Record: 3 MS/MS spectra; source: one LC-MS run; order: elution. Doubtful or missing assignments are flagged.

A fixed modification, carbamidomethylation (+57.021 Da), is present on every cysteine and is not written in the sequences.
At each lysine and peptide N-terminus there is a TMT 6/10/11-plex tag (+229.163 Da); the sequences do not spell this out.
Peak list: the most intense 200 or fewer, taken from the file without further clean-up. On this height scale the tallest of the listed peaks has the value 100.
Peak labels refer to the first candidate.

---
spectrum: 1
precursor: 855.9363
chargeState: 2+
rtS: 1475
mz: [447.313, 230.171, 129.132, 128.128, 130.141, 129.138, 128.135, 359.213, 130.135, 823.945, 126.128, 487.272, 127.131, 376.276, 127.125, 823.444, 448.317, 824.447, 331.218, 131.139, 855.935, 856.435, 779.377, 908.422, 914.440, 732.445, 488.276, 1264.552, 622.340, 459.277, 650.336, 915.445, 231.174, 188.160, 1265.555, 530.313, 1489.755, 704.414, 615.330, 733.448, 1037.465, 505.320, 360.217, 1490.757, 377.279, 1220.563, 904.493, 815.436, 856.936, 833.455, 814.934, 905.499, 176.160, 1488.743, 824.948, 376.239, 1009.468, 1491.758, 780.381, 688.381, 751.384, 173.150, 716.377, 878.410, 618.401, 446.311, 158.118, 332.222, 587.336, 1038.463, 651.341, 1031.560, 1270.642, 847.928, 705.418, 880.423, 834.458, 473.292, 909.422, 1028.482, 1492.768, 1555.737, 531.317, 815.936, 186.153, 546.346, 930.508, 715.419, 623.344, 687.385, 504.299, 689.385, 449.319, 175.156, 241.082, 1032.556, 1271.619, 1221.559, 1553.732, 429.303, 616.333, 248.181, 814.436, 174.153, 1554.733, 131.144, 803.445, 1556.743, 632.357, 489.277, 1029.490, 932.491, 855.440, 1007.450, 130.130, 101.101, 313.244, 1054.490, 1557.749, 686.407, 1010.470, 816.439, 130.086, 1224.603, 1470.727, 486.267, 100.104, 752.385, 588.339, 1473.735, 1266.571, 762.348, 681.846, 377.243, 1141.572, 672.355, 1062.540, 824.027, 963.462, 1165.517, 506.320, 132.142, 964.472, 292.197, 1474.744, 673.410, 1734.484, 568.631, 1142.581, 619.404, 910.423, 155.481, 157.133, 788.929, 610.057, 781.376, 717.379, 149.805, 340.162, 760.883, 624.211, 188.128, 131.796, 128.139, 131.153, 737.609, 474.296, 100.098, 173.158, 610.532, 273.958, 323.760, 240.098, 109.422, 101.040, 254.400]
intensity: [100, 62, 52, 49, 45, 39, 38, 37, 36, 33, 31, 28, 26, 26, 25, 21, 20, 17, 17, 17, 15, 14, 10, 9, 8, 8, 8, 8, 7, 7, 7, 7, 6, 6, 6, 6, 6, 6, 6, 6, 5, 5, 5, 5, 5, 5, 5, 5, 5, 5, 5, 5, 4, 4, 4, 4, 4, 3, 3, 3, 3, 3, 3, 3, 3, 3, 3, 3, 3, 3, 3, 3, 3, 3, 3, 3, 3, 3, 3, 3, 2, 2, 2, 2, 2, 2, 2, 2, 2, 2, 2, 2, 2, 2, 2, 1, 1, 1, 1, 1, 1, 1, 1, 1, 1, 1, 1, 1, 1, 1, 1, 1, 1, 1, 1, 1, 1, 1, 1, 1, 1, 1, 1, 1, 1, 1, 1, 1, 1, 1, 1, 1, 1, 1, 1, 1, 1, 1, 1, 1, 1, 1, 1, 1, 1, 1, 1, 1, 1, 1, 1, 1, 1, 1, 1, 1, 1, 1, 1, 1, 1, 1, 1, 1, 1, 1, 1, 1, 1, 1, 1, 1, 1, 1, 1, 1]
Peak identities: 376.276 [y1 +K]; 505.320 [y2 +E]; 618.401 [y3 +L]; 732.445 [y4 +N]; 359.213 [b1 +E]; 487.272 [b2 +Q]; 615.330 [b3 +Q]; 716.377 [b4 +T]; 715.419 [y4-NH3]; 930.508 [y6-CH4SO]; 1031.560 [y7-CH4SO]; 914.440 [b6-CH4SO]; 1028.482 [b7-CH4SO]; 1141.572 [b8-CH4SO]; 331.218 [a1]; 459.277 [a2]; 587.336 [a3]; 688.381 [a4]; 823.444 [p-CH4SO++]; 855.440 [p++]; 230.171 [whole tag]; 126.128 [tag reporter]; 127.125 [tag reporter]; 127.131 [tag reporter]; 128.128 [tag reporter]; 128.135 [tag reporter]; 128.139 [tag reporter]; 129.132 [tag reporter]; 129.138 [tag reporter]; 130.130 [tag reporter]; 130.135 [tag reporter]; 130.141 [tag reporter]; 131.139 [tag reporter]; 131.144 [tag reporter]; 231.174 [whole tag isotope]; 332.222 [a1 isotope]; 360.217 [b1 isotope]; 377.279 [y1 isotope]; 488.276 [b2 isotope]; 489.277 [b2 2nd isotope]; 506.320 [y2 isotope]; 588.339 [a3 isotope]; 616.333 [b3 isotope]; 619.404 [y3 isotope]; 689.385 [a4 isotope]; 717.379 [b4 isotope]; 733.448 [y4 isotope]; 823.945 [p-CH4SO++ isotope]; 824.447 [p-CH4SO++ 2nd isotope]; 824.948 [p-CH4SO++ 3rd isotope]; 855.935 [p++ isotope]; 856.435 [p++ 2nd isotope]; 856.936 [p++ 3rd isotope]; 915.445 [b6-CH4SO isotope]; 1029.490 [b7-CH4SO isotope]; 1032.556 [y7-CH4SO isotope]; 1142.581 [b8-CH4SO isotope]
Call: EQQTM(+15.99)DNLEK as its M+1 isotope 0.60; EQQTM(+15.99)DN(+0.98)LEK 0.25
The 1 Da shift has two readings: isotope or deamidation.

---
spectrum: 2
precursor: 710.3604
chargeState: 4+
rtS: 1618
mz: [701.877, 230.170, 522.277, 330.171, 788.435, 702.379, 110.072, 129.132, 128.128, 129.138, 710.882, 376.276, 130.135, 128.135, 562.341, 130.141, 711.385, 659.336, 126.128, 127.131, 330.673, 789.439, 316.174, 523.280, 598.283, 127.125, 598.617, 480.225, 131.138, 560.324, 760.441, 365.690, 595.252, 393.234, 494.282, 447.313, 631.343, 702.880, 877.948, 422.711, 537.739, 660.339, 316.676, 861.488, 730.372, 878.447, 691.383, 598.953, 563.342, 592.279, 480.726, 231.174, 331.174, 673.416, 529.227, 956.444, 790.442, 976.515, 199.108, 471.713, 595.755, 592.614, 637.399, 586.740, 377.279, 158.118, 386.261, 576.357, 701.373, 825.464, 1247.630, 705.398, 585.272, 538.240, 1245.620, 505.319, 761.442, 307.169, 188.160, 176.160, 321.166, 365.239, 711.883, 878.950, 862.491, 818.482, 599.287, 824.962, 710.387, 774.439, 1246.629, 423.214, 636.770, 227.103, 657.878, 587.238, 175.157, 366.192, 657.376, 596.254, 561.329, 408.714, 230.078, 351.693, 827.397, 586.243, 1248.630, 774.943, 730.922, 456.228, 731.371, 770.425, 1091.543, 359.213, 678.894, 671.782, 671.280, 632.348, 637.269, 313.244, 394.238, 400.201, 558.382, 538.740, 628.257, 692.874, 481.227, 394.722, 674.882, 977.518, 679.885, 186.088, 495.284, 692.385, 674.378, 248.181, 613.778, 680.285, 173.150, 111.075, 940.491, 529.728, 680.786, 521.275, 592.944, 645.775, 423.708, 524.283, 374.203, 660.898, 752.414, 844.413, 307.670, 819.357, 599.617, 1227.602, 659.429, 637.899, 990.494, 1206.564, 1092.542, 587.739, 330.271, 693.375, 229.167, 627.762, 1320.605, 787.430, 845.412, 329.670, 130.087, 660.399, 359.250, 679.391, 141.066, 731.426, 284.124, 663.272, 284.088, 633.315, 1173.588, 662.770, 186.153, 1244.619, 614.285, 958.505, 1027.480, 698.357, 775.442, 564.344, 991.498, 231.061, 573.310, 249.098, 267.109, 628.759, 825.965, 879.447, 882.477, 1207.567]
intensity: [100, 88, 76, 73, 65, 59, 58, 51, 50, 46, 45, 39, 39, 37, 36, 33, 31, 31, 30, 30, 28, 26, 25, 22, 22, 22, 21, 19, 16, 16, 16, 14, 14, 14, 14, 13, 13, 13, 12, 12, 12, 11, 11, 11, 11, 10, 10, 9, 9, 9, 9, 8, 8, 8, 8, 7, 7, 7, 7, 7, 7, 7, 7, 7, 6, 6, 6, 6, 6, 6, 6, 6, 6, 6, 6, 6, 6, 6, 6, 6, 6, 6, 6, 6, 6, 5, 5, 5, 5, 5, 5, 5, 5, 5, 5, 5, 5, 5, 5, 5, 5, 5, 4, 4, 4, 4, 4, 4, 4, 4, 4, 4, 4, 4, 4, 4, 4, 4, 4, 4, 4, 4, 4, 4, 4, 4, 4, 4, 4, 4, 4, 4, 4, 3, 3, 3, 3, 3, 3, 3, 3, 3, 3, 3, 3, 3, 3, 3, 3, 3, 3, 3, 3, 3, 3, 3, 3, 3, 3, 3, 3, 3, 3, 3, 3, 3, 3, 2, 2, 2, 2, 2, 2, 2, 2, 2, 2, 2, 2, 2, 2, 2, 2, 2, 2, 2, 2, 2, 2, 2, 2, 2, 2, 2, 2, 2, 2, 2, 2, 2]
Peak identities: 376.276 [y1 +K]; 505.319 [y2 +E]; 562.341 [y3 +G]; 691.383 [y4 +E]; 788.435 [y5 +P]; 394.722 [y5++]; 990.494 [y7 +SD]; 674.378 [y8++ +K]; 730.922 [y9++ +L]; 774.439 [y10++ +S]; 824.962 [y11++ +T]; 882.477 [y12++ +D]; 393.234 [b1 +Y]; 522.277 [b2 +E]; 659.336 [b3 +H]; 330.171 [b3++]; 730.372 [b4 +A]; 365.690 [b4++]; 844.413 [b5 +N]; 422.711 [b5++]; 480.225 [b6++ +D]; 537.739 [b7++ +D]; 595.252 [b8++ +D]; 645.775 [b9++ +T]; 359.250 [y1-NH3]; 770.425 [y5-H2O]; 321.166 [b3-H2O++]; 827.397 [b5-NH3]; 471.713 [b6-NH3++]; 529.227 [b7-NH3++]; 586.243 [b8-H2O++]; 586.740 [b8-NH3++]; 636.770 [b9-H2O++]; 680.285 [b10-H2O++]; 365.239 [a1]; 494.282 [a2]; 631.343 [a3]; 702.379 [a4]; 186.088 [int. AN]; 199.108 [int. PE-CO]; 227.103 [int. PE]; 230.078 [int. ND]; 231.061 [int. DD]; 249.098 [int. EH-H2O]; 267.109 [int. EH]; 284.124 [int. PEG]; 558.382 [int. SLK]; 560.324 [int. KSD]; 657.376 [int. KSDP]; 659.429 [int. TSLK]; 110.072 [immonium H]; 230.170 [whole tag]; 126.128 [tag reporter]; 127.125 [tag reporter]; 127.131 [tag reporter]; 128.128 [tag reporter]; 128.135 [tag reporter]; 129.132 [tag reporter]; 129.138 [tag reporter]; 130.135 [tag reporter]; 130.141 [tag reporter]; 131.138 [tag reporter]; 111.075 [immonium H isotope]; 231.174 [whole tag isotope]; 330.673 [b3++ isotope]; 331.174 [b3++ 2nd isotope]; 366.192 [b4++ isotope]; 377.279 [y1 isotope]; 394.238 [b1 isotope]; 423.214 [b5++ isotope]; 480.726 [b6++ isotope]; 481.227 [b6++ 2nd isotope]; 495.284 [a2 isotope]; 523.280 [b2 isotope]; 524.283 [b2 2nd isotope]; 529.728 [b7-NH3++ isotope]; 538.240 [b7++ isotope]; 538.740 [b7++ 2nd isotope]; 561.329 [int. KSD isotope]; 563.342 [y3 isotope]; 564.344 [y3 2nd isotope]; 587.238 [b8-NH3++ isotope]; 587.739 [b8-NH3++ 2nd isotope]; 595.755 [b8++ isotope]; 596.254 [b8++ 2nd isotope]; 632.348 [a3 isotope]; 637.269 [b9-H2O++ isotope]; 660.339 [b3 isotope]; 674.882 [y8++ isotope]; 680.786 [b10-H2O++ isotope]; 692.385 [y4 isotope]; 731.371 [b4 isotope]; 731.426 [y9++ isotope]; 774.943 [y10++ isotope]; 775.442 [y10++ 2nd isotope]; 789.439 [y5 isotope]; 790.442 [y5 2nd isotope]; 825.464 [y11++ isotope]; 825.965 [y11++ 2nd isotope]; 845.412 [b5 isotope]; 991.498 [y7 isotope]
Call: YEHANDDDTSLKSDPEGEK as its M+1 isotope 0.99

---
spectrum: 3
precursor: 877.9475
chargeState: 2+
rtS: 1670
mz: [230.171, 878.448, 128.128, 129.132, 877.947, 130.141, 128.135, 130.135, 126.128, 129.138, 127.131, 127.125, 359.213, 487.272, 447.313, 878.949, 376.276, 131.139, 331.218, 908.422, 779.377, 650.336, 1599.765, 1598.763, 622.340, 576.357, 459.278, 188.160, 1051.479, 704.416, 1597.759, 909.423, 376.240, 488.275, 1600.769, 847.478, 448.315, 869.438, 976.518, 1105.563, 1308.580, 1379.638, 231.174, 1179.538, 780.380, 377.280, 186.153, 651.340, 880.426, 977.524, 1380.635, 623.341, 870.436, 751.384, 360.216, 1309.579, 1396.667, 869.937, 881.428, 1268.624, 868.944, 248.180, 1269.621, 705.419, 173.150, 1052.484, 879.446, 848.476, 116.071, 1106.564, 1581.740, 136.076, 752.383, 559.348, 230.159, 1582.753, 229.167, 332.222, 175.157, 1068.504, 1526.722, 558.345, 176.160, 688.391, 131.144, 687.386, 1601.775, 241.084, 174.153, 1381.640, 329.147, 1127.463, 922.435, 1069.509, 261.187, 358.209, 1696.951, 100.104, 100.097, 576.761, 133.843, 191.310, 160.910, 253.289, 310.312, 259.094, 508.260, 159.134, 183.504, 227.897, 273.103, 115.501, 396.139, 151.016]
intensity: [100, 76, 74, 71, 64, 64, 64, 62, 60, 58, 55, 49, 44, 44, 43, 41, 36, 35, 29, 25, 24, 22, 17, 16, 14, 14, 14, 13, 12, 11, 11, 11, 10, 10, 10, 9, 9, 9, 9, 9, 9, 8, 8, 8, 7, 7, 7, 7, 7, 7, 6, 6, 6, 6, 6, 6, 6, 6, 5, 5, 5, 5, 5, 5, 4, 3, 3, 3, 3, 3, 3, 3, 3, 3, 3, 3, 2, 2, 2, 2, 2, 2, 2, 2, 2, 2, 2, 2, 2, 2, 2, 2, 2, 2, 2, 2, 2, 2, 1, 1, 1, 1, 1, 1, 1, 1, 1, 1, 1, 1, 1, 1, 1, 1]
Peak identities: 376.276 [y1 +K]; 447.313 [y2 +A]; 576.357 [y3 +E]; 704.416 [y4 +Q]; 847.478 [y5 +E(+14.02)]; 976.518 [y6 +E]; 1105.563 [y7 +E]; 1268.624 [y8 +Y]; 359.213 [b1 +E]; 487.272 [b2 +Q]; 650.336 [b3 +Y]; 779.377 [b4 +E]; 908.422 [b5 +E]; 1051.479 [b6 +E(+14.02)]; 1179.538 [b7 +Q]; 1308.580 [b8 +E]; 558.345 [y3-H2O]; 687.386 [y4-NH3]; 331.218 [a1]; 459.278 [a2]; 622.340 [a3]; 751.384 [a4]; 880.426 [a5]; 868.944 [p-H2O++]; 869.438 [p-NH3++]; 877.947 [p++]; 241.084 [int. EE-H2O]; 259.094 [int. EE]; 329.147 [int. QEA]; 136.076 [immonium Y]; 230.171 [whole tag]; 126.128 [tag reporter]; 127.125 [tag reporter]; 127.131 [tag reporter]; 128.128 [tag reporter]; 128.135 [tag reporter]; 129.132 [tag reporter]; 129.138 [tag reporter]; 130.135 [tag reporter]; 130.141 [tag reporter]; 131.139 [tag reporter]; 131.144 [tag reporter]; 231.174 [whole tag isotope]; 332.222 [a1 isotope]; 360.216 [b1 isotope]; 377.280 [y1 isotope]; 448.315 [y2 isotope]; 488.275 [b2 isotope]; 623.341 [a3 isotope]; 651.340 [b3 isotope]; 705.419 [y4 isotope]; 752.383 [a4 isotope]; 780.380 [b4 isotope]; 848.476 [y5 isotope]; 869.937 [p-NH3++ isotope]; 870.436 [p-NH3++ 2nd isotope]; 878.448 [p++ isotope]; 878.949 [p++ 2nd isotope]; 879.446 [p++ 3rd isotope]; 881.428 [a5 isotope]; 909.423 [b5 isotope]; 977.524 [y6 isotope]; 1052.484 [b6 isotope]; 1106.564 [y7 isotope]; 1269.621 [y8 isotope]; 1309.579 [b8 isotope]
Call: EQYEEE(+14.02)QEAK 0.90

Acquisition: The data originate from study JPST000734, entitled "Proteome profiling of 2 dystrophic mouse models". The sample was taken from Mus musculus. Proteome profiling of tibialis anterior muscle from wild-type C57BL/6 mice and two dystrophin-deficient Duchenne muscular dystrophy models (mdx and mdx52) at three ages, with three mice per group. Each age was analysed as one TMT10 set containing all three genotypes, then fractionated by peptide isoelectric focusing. The peptides result from digestion with trypsin. Which instrument and fragmentation? Q Exactive and HCD.